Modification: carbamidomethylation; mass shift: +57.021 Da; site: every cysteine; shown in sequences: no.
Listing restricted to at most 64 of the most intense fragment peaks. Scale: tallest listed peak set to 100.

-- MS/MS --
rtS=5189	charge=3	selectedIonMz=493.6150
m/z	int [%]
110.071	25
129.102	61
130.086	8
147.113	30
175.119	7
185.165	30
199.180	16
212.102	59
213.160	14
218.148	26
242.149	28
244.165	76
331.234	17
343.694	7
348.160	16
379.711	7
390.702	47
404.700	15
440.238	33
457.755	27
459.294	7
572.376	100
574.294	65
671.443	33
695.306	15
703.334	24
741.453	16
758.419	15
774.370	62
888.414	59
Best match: GQHEKDIVLQIAK (secure)
Mods: none
Calculated mass: 1477.8253 Da
Error: -1.4 ppm
Bonds covered: 7 of 12
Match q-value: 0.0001
Protein: N-acetylmuramoyl-L-alanine amidase AmiC (amiC, Q88DD0)
Protein positions: 198-210
Taxon: Pseudomonas putida
Observed mass: 1477.823 Da
Order not shown by the fragments: G1-D6
Ion assignments:
110.07,imm H
129.10,y1-H2O
130.09,y1-NH3
147.11,y1
218.15,y2
331.23,y3
348.16,b6^2
404.70,b7^2
459.29,y4
572.38,y5
671.44,y6
695.31,b6

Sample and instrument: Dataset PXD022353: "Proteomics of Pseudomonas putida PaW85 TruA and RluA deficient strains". Sample: Pseudomonas putida KT2440. Sample conditions: strain: PaW85 (KT2440 isogenic); material: whole cells; genotype: truA deletion; medium: M9 glucose + casamino acids; time: mid-log phase. The proteins underwent trypsin digestion. The mass spectrometer used for acquisition was LTQ Orbitrap XL.